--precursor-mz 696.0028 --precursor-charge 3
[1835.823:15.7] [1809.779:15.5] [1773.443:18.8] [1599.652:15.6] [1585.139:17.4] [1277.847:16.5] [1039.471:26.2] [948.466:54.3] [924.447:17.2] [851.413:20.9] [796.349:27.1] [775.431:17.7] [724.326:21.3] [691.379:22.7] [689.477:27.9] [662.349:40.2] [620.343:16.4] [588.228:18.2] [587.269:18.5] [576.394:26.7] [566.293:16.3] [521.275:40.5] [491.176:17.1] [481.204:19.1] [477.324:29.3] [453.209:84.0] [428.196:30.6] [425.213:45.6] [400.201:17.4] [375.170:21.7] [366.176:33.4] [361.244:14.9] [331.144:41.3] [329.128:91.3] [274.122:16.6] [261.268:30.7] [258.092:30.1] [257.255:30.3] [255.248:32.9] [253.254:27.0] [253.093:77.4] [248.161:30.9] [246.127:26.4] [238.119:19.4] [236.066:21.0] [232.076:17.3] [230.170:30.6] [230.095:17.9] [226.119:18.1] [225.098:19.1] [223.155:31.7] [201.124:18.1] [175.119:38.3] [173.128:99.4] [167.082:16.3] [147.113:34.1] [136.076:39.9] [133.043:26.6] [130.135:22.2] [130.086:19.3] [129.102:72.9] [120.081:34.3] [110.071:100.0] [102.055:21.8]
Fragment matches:
- 147.113: y1 +K
- 248.161: y2 +T
- 361.244: y3 +L
- 521.275: y4 +C[Carbamidomethyl]
- 620.343: y5 +V
- 691.379: y6 +A
- 851.413: y7 +C[Carbamidomethyl]
- 948.466: y8 +P
- 201.124: b2 +SL
- 453.209: b4 +DH
- 566.293: b5 +I
- 796.349: b7 +DD
- 924.447: b8 +K
- 1039.471: b9 +D
- 129.102: y1-H2O
- 130.086: y1-NH3
- 173.128: a2
- 425.213: a4
- 329.128: int(PC[Carbamidomethyl]A)
- 331.144: int(C[Carbamidomethyl]AV)
- 366.176: int(LDH)
- 375.170: int(C[Carbamidomethyl]LT)
- 428.196: int(VPC[Carbamidomethyl]A)
- 481.204: int(DHID)
- 491.176: int(C[Carbamidomethyl]AVC[Carbamidomethyl])
- 588.228: int(PC[Carbamidomethyl]AVC[Carbamidomethyl])
- 110.071: Imm-H
- 133.043: Imm-C(cam)
First choice: SLDHIDDKDVPC[Carbamidomethyl]AVC[Carbamidomethyl]LTK
Posterior probability: 0.99
Modified residues: carbamidomethylation on C12 and carbamidomethylation on C15
Molecular formula: C87H144N24O31S2
Mass error: -0.2 ppm
Share of listed intensity explained: 54%
Backbone bonds with an ion: 14 of 17
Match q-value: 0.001
Residues the ladder does not order: S1-L2, D3-H4

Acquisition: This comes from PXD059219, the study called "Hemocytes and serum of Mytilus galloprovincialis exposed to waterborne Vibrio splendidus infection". The sample was sourced from Mytilus galloprovincialis. The sample: run type: fraction series; material: hemocytes; tmt mix: 5 control and 5 Vibrio splendidus infected pools; fraction: high pH fraction 1. The protease here was trypsin. Analysis was carried out on LTQ Orbitrap Elite.